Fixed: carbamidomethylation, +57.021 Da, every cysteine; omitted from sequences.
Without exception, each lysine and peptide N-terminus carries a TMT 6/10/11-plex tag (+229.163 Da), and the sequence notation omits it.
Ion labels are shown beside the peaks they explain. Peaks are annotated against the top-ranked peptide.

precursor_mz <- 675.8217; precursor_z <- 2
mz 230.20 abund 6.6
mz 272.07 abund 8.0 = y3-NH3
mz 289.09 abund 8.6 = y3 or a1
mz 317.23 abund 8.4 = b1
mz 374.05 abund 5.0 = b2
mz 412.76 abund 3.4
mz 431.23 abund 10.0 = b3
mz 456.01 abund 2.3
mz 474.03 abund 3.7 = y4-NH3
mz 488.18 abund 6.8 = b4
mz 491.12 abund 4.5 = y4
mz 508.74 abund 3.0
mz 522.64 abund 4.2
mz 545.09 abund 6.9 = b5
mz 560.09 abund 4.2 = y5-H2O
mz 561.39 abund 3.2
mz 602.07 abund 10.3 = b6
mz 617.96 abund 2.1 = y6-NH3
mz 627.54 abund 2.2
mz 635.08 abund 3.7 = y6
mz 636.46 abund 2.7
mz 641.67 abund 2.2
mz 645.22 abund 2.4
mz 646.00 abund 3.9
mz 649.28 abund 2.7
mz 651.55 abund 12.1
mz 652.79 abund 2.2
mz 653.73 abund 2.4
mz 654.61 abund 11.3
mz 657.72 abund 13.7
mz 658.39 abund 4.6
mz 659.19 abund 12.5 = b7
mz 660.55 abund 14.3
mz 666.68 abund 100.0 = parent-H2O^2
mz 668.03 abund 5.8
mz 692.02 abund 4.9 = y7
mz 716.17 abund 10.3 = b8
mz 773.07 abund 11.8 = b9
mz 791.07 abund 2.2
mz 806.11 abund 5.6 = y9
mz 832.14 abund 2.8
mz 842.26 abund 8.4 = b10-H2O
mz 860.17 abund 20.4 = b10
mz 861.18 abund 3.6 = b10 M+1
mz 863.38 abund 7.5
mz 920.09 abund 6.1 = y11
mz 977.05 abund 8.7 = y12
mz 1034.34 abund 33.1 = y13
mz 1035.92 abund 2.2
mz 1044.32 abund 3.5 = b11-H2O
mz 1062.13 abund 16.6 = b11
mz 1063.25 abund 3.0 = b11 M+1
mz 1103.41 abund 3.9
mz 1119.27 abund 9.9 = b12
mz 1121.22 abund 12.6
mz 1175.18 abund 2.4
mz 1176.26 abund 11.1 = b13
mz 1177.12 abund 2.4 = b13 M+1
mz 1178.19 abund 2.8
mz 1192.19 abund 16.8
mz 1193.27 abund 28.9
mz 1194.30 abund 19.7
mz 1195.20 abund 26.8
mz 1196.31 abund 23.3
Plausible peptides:
1) SGGGGGGGGSW(ox)GGR, very likely, 90%
Chemical formula: C51[13C]4H84N19[15N]O20; Precursor mass error: +1.0 ppm; Backbone bonds with an ion: 13 of 13; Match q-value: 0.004; Neutral mass: 1349.629 Da; Order taken from the database: none

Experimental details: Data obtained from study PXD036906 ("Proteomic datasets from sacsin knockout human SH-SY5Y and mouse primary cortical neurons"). Source species: Mus musculus. The proteins had been digested by trypsin. Fragmentation technique: CID. Fragment masses are of low resolution, good to about 0.5 m/z.